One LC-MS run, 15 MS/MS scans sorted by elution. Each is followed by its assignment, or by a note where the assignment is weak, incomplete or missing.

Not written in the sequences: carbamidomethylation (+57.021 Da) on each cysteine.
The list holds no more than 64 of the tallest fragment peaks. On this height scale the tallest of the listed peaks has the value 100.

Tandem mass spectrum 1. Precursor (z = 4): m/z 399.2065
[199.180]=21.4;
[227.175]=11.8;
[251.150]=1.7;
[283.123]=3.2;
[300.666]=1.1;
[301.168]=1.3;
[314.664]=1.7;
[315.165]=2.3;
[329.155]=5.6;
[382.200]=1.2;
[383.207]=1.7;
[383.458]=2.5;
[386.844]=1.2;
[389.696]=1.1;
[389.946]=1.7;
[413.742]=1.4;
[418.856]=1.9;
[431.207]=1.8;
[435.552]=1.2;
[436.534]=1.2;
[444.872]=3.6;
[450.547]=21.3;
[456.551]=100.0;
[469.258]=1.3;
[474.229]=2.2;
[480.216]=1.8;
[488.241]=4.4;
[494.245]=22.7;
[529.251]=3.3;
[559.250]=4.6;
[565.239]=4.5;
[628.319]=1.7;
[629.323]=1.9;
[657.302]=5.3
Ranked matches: {"LILHGTSSQPEHM[+15.9949]K": "99%"}
Peak identities: 431.207 y3+ | 657.302 y5+ | 329.155 y5++ | 480.216 y8++ | 559.250 y10++ | 418.856 y11+++ | 456.551 y12+++ | 494.245 y13+++ | 227.175 b2+ | 469.258 b9++ | 199.180 a2+ | 383.207 p-CH4SO++++ | 251.150 internal-LH | 383.458 p-CH4SO++++ iso1

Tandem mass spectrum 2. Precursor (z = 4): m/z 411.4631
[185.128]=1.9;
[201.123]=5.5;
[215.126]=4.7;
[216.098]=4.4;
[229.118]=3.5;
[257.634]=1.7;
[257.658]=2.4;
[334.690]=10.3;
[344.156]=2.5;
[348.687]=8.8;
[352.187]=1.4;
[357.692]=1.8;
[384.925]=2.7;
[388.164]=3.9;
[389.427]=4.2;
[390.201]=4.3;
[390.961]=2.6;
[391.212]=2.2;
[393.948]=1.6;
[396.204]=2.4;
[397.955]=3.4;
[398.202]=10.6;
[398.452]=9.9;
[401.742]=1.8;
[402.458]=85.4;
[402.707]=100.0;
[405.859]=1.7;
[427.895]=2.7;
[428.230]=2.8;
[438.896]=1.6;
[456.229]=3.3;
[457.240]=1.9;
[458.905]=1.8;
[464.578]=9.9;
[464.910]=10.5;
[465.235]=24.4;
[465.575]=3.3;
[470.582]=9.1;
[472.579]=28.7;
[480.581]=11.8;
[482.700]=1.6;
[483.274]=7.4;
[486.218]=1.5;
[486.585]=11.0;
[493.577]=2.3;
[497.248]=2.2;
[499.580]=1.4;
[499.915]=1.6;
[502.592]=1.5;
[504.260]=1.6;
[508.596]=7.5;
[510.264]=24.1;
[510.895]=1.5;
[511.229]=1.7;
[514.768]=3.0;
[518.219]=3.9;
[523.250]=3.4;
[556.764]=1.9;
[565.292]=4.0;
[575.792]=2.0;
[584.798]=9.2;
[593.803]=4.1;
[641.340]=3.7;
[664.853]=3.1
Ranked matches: {"TNQIGTVNDRLM[+15.9949]HK": "90%"}
Peak identities: 465.235 y7++ | 514.768 y8++ | 565.292 y9++ | 593.803 y10++ | 396.204 y10+++ | 357.692 y12++++ | 216.098 b2+ | 344.156 b3+ | 457.240 b4+ | 499.580 b13+++ | 456.229 y7-H2O++ | 584.798 y10-H2O++ | 641.340 y11-H2O++ | 499.915 b13+++ iso1

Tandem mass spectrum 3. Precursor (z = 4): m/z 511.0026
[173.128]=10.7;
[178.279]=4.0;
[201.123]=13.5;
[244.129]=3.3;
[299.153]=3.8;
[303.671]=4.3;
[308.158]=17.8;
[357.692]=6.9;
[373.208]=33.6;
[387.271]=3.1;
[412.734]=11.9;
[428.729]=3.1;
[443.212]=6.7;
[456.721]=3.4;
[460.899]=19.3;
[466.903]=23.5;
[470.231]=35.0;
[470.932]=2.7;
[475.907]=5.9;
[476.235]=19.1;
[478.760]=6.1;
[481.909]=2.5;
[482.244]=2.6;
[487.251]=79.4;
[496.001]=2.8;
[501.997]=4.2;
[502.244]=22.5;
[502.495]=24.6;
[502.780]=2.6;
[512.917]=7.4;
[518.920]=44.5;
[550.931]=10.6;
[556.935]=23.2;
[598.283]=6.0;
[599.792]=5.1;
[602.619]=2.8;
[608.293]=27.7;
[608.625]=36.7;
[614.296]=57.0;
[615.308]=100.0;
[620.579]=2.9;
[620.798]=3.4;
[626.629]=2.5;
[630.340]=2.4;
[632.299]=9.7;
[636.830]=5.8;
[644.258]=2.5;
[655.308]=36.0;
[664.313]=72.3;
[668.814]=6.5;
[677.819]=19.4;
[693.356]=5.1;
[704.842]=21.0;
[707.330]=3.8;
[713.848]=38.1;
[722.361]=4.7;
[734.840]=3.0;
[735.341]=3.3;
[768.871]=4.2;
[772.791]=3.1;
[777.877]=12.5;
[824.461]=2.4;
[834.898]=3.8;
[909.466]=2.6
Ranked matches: {"TVPERFHCVGGSVQNPEK": "90%"}
Peak identities: 373.208 y3+ | 487.251 y4+ | 244.129 y4++ | 615.308 y5+ | 308.158 y5++ | 357.692 y6++ | 614.296 y16+++ | 201.123 b2+ | 620.798 b11++ | 664.313 b12++ | 443.212 b12+++ | 713.848 b13++ | 476.235 b13+++ | 777.877 b14++ | 518.920 b14+++ | 834.898 b15++ | 556.935 b15+++ | 632.299 b17+++ | 598.283 y5-NH3+ | 299.153 y5-H2O++ | 655.308 b12-H2O++ | 704.842 b13-H2O++ | 768.871 b14-H2O++ | 173.128 a2+

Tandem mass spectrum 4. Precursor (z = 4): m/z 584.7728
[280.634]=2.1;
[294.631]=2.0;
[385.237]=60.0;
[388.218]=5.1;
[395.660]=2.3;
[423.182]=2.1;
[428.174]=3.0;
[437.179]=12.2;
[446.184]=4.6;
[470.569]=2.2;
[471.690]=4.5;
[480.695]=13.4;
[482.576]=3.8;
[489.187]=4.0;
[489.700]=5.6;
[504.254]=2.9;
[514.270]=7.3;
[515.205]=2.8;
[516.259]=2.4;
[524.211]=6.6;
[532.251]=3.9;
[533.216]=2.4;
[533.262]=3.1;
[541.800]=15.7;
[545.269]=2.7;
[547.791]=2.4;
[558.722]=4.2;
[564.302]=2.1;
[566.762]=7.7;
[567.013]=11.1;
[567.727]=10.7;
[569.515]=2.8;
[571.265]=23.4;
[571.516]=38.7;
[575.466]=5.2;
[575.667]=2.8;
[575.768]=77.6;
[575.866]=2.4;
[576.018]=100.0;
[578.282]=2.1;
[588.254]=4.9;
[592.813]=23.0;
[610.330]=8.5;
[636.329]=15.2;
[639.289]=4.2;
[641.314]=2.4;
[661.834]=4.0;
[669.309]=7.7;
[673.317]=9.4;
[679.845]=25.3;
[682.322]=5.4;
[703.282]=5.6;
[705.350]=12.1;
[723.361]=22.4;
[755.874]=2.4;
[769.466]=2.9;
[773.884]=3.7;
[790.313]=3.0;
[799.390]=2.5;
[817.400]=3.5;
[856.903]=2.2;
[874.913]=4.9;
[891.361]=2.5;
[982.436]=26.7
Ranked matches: {"RGCDVDSTSSSGNTALHVAVM[+15.9949]R": "90%"}
Peak identities: 564.302 y10++ | 592.813 y11++ | 636.329 y12++ | 679.845 y13++ | 723.361 y14++ | 482.576 y14+++ | 773.884 y15++ | 516.259 y15+++ | 817.400 y16++ | 545.269 y16+++ | 874.913 y17++ | 489.187 b4+ | 588.254 b5+ | 294.631 b5++ | 703.282 b6+ | 790.313 b7+ | 395.660 b7++ | 891.361 b8+ | 446.184 b8++ | 489.700 b9++ | 533.216 b10++ | 639.289 b19+++ | 437.179 b8-H2O++ | 480.695 b9-H2O++ | 524.211 b10-H2O++ | 567.727 b11-H2O++

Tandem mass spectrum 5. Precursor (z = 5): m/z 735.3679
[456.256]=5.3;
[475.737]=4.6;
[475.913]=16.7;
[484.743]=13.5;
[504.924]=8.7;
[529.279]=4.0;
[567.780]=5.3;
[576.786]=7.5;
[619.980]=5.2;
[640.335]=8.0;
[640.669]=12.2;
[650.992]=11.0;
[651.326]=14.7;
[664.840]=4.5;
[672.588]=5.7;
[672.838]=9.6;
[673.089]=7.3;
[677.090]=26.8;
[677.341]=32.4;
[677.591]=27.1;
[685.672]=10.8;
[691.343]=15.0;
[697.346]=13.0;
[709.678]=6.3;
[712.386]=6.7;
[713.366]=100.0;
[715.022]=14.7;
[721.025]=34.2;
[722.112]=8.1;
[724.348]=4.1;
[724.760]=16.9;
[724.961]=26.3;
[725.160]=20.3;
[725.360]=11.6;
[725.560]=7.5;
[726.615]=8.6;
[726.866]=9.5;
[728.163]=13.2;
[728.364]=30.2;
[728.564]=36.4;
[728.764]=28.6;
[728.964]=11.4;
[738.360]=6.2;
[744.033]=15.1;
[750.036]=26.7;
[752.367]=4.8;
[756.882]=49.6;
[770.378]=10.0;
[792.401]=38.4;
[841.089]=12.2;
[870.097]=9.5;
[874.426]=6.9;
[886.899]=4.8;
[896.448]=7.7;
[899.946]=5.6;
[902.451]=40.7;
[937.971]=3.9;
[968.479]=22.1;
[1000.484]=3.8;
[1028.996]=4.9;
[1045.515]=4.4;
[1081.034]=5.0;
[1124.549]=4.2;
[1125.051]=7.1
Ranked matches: {"RLEAENGPTPSPGRSPLDSQASPGLM[+15.9949]LHAGAATSQR": "90%"}
Peak identities: 664.840 y13++ | 475.913 y14+++ | 756.882 y15++ | 504.924 y15+++ | 792.401 y16++ | 899.946 y18++ | 841.089 y25+++ | 870.097 y26+++ | 902.451 y27+++ | 770.378 b7+ | 968.479 b9+ | 484.743 b9++ | 576.786 b11++ | 937.971 b18++ | 1045.515 b20++ | 697.346 b20+++ | 1081.034 b21++ | 721.025 b21+++ | 1124.549 b22++ | 750.036 b22+++ | 752.367 b7-H2O+ | 475.737 b9-H2O++ | 567.780 b11-H2O++ | 1125.051 b22++ iso1

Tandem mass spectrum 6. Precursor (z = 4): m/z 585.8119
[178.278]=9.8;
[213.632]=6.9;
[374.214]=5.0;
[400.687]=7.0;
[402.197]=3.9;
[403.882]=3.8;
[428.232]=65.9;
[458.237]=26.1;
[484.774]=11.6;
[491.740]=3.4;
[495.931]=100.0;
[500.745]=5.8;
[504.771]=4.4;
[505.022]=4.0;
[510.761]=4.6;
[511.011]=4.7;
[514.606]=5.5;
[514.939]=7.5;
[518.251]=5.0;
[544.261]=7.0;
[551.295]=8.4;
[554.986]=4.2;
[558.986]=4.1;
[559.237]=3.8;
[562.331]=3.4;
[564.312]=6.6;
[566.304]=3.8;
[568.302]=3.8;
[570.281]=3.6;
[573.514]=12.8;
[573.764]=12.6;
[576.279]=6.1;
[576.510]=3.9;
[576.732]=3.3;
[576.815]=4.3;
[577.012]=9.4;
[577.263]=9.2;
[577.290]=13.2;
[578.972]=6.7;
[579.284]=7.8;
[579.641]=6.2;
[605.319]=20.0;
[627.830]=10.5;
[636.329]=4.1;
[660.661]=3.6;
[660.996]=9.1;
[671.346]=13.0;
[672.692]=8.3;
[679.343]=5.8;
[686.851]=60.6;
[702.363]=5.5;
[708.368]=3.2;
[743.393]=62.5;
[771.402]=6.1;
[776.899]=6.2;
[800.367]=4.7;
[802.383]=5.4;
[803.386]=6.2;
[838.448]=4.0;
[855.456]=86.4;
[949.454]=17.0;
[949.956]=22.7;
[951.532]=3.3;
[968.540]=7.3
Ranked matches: {"TRHAQISTSNLYLPQDPTVAK": "60%"}
Peak identities: 855.456 y8+ | 428.232 y8++ | 968.540 y9+ | 484.774 y9++ | 566.304 y10++ | 605.319 b11++ | 403.882 b11+++ | 686.851 b12++ | 458.237 b12+++ | 743.393 b13++ | 495.931 b13+++ | 708.368 b19+++

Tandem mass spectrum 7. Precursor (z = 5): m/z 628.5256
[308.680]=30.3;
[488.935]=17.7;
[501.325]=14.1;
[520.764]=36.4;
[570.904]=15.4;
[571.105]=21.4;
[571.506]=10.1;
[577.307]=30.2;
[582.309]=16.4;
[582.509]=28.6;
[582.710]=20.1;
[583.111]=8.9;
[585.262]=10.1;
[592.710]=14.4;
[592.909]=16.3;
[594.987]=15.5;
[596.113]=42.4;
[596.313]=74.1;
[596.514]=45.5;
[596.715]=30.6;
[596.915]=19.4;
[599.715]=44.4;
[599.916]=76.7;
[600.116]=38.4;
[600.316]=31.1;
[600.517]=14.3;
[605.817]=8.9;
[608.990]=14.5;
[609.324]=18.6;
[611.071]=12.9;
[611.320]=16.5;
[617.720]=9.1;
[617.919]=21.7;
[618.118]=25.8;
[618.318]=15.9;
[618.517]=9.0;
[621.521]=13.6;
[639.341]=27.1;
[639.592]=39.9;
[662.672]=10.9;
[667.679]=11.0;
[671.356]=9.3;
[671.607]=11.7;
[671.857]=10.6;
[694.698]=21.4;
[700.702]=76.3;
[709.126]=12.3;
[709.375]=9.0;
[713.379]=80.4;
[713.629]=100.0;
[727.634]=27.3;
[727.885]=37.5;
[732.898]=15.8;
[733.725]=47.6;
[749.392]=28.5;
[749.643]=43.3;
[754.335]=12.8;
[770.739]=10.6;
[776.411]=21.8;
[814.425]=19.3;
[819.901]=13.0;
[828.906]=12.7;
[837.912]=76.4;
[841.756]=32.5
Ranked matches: {"GSSGPAQINQVVSHPSQPLTITAHDDRGIR": "90%"}
Peak identities: 501.325 y4+ | 308.680 y5++ | 520.764 y9++ | 577.307 y10++ | 732.898 y13++ | 488.935 y13+++ | 667.679 y18+++ | 700.702 y19+++ | 733.725 y20+++ | 776.411 y21+++ | 814.425 y22+++ | 582.309 y27^5 | 599.715 y28^5 | 585.262 b7+ | 837.912 b17++ | 841.756 b25+++ | 828.906 b17-H2O++ | 582.509 y27^5 iso1 | 582.710 y27^5 iso2 | 599.916 y28^5 iso1 | 600.116 y28^5 iso2 | 600.316 y28^5 iso3

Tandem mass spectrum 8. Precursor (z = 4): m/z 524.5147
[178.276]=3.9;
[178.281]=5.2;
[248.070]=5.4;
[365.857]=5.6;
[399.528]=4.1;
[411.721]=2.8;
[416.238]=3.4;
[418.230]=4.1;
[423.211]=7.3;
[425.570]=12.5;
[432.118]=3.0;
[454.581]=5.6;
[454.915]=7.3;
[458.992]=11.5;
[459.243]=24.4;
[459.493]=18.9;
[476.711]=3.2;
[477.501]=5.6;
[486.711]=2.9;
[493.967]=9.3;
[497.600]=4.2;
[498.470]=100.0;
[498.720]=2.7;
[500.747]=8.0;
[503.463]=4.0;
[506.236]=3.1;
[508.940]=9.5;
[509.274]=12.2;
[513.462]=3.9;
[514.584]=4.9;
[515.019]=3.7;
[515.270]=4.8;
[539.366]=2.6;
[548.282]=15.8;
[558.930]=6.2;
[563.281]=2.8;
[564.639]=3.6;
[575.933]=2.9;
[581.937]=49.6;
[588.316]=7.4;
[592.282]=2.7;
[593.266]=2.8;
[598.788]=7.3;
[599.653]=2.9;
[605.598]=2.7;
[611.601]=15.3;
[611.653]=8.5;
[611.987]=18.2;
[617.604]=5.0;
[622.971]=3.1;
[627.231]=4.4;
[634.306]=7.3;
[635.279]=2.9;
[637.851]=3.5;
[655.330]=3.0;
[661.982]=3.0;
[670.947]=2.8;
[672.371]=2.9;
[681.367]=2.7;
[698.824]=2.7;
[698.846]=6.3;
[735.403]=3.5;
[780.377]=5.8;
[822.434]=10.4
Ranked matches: {"RVVIACEGDPEVPVHFDR": "60%"}
Peak identities: 548.282 y9++ | 365.857 y9+++ | 634.306 y11++ | 423.211 y11+++ | 698.824 y12++ | 539.366 b5+ | 500.747 b9++ | 655.330 y5-H2O+

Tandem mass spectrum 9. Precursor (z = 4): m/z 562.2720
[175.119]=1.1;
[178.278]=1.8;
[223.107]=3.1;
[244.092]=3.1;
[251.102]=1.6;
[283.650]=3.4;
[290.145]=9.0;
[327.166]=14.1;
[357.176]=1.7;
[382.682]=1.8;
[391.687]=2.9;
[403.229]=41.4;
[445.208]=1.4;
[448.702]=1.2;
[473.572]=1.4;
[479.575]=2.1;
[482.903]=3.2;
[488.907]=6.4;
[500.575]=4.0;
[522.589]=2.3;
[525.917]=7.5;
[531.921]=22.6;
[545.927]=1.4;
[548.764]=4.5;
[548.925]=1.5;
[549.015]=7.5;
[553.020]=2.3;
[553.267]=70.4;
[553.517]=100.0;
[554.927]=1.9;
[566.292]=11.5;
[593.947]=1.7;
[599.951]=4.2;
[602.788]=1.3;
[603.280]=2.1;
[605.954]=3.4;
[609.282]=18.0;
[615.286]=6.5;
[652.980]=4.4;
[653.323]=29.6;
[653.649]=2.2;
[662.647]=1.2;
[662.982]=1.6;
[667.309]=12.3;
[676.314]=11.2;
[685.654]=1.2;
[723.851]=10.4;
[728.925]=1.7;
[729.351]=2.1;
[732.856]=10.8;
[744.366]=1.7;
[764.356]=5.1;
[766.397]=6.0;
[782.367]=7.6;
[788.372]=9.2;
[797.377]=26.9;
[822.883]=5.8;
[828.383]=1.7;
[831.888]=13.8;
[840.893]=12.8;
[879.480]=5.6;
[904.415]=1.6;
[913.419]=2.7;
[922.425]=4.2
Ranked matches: {"ELSQRDEHVQELESYIDR": "90%"}
Peak identities: 175.119 y1+ | 290.145 y2+ | 403.229 y3+ | 566.292 y4+ | 283.650 y4++ | 653.323 y5+ | 327.166 y5++ | 782.367 y6+ | 391.687 y6++ | 729.351 b6+ | 676.314 b11++ | 732.856 b12++ | 488.907 b12+++ | 797.377 b13++ | 531.921 b13+++ | 840.893 b14++ | 922.425 b15++ | 615.286 b15+++ | 652.980 b16+++ | 764.356 y6-H2O+ | 382.682 y6-H2O++ | 602.788 b10-H2O++ | 603.280 b10-NH3++ | 667.309 b11-H2O++ | 723.851 b12-H2O++ | 788.372 b13-H2O++ | 831.888 b14-H2O++ | 913.419 b15-H2O++ | 223.107 internal-SY-CO | 251.102 internal-SY | 357.176 internal-VQE

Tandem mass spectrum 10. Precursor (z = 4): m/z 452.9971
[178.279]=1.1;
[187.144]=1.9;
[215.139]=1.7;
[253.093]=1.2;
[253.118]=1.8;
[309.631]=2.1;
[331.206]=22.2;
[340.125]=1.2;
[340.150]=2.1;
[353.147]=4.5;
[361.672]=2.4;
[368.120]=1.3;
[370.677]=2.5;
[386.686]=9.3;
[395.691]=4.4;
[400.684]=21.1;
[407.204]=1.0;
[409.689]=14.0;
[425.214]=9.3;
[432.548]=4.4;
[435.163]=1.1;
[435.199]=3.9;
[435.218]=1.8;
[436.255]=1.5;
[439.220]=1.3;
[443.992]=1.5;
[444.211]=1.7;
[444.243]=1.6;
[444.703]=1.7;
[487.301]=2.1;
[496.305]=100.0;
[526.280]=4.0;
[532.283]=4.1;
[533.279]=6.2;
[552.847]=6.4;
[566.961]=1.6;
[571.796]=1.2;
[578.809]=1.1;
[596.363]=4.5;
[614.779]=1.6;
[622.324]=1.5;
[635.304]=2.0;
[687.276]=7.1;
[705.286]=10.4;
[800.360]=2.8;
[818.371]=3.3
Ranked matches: {"TICQDSLPLLLDHRK": "90%"}
Peak identities: 496.305 y8++ | 331.206 y8+++ | 552.847 y9++ | 596.363 y10++ | 436.255 y11+++ | 532.283 y13+++ | 215.139 b2+ | 705.286 b6+ | 818.371 b7+ | 487.301 y8-H2O++ | 687.276 b6-H2O+ | 800.360 b7-H2O+ | 187.144 a2+ | 253.093 internal-DH | 444.211 internal-QDSL

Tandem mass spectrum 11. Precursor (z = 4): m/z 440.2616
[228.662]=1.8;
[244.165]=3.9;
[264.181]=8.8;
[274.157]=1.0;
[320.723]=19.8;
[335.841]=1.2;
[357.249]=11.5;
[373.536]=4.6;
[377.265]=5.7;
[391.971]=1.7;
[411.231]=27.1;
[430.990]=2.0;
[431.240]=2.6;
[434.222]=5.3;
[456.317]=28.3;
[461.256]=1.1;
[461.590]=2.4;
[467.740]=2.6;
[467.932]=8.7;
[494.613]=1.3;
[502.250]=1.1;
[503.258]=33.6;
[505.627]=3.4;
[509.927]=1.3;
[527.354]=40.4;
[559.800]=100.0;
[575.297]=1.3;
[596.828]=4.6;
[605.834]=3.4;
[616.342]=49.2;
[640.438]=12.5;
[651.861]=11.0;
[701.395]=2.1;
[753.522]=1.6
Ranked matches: {"HEVLSRDPALLAVIPK": "90%"}
Peak identities: 244.165 y2+ | 357.249 y3+ | 456.317 y4+ | 228.662 y4++ | 527.354 y5+ | 264.181 y5++ | 640.438 y6+ | 320.723 y6++ | 753.522 y7+ | 377.265 y7++ | 467.740 b8++ | 503.258 b9++ | 335.841 b9+++ | 559.800 b10++ | 373.536 b10+++ | 616.342 b11++ | 411.231 b11+++ | 651.861 b12++ | 701.395 b13++ | 467.932 b13+++ | 505.627 b14+++

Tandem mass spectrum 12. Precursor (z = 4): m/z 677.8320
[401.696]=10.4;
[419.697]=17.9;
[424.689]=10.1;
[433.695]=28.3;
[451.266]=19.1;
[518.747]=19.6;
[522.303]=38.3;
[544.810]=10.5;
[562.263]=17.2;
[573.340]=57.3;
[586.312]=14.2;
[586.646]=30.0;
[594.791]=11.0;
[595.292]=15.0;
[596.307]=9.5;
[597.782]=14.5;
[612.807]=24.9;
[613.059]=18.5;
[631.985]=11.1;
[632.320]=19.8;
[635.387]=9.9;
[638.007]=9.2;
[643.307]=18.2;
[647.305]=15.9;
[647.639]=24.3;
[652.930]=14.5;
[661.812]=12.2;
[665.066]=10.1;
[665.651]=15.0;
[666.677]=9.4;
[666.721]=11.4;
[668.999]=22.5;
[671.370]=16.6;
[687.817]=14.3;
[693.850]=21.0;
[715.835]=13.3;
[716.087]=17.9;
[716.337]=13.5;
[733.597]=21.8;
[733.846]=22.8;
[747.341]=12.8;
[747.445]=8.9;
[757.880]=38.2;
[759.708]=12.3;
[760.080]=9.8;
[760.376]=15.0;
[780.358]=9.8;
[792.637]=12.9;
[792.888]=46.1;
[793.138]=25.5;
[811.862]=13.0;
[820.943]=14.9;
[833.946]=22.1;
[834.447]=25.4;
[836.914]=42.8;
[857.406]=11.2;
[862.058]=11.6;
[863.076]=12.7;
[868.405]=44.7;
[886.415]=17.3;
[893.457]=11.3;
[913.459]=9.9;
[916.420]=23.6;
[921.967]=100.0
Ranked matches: {"GRDGYM[+15.9949]GIGLSAQGVNMNRLPGWDK": "90%"}
Peak identities: 693.850 y12++ | 757.880 y13++ | 836.914 y15++ | 893.457 y16++ | 921.967 y17++ | 433.695 b8++ | 518.747 b10++ | 562.263 b11++ | 597.782 b12++ | 661.812 b13++ | 913.459 y17-NH3++ | 424.689 b8-H2O++

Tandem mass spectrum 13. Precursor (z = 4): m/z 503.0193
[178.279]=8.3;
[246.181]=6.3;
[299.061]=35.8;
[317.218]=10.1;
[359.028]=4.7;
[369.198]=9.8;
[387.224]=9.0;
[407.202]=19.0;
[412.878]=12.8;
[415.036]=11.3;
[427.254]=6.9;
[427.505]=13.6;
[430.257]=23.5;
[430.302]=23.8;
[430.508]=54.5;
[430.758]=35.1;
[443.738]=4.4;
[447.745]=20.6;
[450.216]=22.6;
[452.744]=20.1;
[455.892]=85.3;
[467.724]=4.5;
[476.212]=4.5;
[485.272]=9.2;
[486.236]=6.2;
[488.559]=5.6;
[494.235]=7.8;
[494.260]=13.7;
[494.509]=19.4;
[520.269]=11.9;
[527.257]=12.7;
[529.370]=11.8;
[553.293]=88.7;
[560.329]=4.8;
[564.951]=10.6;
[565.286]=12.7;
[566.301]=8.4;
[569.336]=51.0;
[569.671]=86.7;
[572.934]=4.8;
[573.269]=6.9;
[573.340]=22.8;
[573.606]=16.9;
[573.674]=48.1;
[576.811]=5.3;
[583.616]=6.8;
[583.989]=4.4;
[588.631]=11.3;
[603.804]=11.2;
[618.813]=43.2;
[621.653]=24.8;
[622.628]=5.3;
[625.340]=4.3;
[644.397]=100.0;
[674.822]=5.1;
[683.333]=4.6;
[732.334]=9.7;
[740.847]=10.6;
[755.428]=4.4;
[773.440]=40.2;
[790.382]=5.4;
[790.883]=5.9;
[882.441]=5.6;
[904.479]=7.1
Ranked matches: {"KFVPHGDIPNMEDVLAVK": "99%"}
Peak identities: 246.181 y2+ | 317.218 y3+ | 430.302 y4+ | 529.370 y5+ | 644.397 y6+ | 773.440 y7+ | 387.224 y7++ | 904.479 y8+ | 452.744 y8++ | 447.745 b8++ | 553.293 b10++ | 369.198 b10+++ | 618.813 b11++ | 412.878 b11+++ | 683.333 b12++ | 455.892 b12+++ | 740.847 b13++ | 494.235 b13+++ | 790.382 b14++ | 527.257 b14+++ | 564.951 b15+++ | 882.441 b16++ | 588.631 b16+++ | 621.653 b17+++ | 755.428 y7-H2O+ | 443.738 y8-H2O++ | 674.822 b12-NH3++ | 732.334 b13-NH3++ | 565.286 b15+++ iso1 | 790.883 b14++ iso1

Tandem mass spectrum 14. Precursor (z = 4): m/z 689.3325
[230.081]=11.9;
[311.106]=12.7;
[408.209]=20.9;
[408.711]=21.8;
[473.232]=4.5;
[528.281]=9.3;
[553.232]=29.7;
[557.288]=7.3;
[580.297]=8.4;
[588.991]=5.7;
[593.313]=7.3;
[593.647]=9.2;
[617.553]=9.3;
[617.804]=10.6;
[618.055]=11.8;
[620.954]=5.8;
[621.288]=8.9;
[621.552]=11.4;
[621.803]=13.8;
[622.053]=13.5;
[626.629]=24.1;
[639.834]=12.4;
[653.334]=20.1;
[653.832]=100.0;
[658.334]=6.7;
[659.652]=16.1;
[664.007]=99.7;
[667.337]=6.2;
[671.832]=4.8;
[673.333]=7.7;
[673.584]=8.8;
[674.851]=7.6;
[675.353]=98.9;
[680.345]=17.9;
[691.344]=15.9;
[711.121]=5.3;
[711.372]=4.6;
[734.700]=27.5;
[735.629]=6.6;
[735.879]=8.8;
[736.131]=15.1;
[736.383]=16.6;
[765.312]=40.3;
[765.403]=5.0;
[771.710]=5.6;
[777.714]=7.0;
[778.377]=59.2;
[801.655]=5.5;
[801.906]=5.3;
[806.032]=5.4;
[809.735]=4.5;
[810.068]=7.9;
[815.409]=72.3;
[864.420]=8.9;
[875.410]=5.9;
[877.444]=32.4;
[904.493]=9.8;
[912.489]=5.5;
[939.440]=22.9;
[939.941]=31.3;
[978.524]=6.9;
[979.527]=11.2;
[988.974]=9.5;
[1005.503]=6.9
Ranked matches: {"YM[+15.9949]LEPDPDKRPDIYQVSYFSFK": "99%"}
Peak identities: 528.281 y4+ | 691.344 y5+ | 778.377 y6+ | 877.444 y7+ | 1005.503 y8+ | 593.313 y14+++ | 664.007 y16+++ | 734.700 y18+++ | 777.714 y19+++ | 815.409 y20+++ | 864.420 y21+++ | 311.106 b2+ | 553.232 b4+ | 765.312 b6+ | 875.410 b14++ | 939.440 b15++ | 626.629 b15+++ | 988.974 b16++ | 659.652 b16+++ | 673.333 y5-H2O+ | 593.647 y14+++ iso1 | 939.941 b15++ iso1

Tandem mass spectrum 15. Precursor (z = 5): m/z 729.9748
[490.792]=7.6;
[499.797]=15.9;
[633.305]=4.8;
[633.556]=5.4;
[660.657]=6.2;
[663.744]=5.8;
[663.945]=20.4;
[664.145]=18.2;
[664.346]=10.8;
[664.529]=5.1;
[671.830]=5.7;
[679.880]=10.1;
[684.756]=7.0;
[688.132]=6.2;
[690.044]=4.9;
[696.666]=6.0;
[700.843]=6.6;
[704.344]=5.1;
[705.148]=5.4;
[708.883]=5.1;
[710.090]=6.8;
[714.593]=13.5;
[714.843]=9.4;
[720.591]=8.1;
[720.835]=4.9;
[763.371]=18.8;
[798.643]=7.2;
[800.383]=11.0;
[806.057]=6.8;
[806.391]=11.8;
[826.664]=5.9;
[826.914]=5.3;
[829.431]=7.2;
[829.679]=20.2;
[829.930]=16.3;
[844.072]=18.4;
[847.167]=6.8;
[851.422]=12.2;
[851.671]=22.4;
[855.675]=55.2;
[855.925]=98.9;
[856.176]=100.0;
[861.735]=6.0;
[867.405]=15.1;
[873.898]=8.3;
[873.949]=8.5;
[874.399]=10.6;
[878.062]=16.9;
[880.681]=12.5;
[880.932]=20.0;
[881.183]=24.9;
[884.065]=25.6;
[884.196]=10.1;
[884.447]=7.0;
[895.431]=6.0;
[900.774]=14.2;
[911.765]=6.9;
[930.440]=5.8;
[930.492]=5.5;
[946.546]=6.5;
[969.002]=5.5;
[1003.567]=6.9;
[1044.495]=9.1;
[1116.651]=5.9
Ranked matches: {"LIGQHLNGLGLNQTVDLLM[+15.9949]QESGCRLEHPSATK": "90%"}
Peak identities: 671.830 y12++ | 800.383 y14++ | 873.898 y15++ | 930.440 y16++ | 1044.495 y18++ | 696.666 y18+++ | 763.371 y20+++ | 806.057 y21+++ | 844.072 y22+++ | 900.774 y24+++ | 946.546 b9+ | 1003.567 b10+ | 1116.651 b11+ | 679.880 b13++ | 806.391 y21+++ iso1 | 874.399 y15++ iso1

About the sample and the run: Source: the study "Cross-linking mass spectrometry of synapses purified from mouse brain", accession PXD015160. The biological source of the sample is Mus musculus. Sample conditions: material: hippocampal synaptosomes; treatment: DSSO cross-linking. Enzyme used for proteolysis: trypsin. Precursors were fragmented using CID; instrument: LTQ Orbitrap.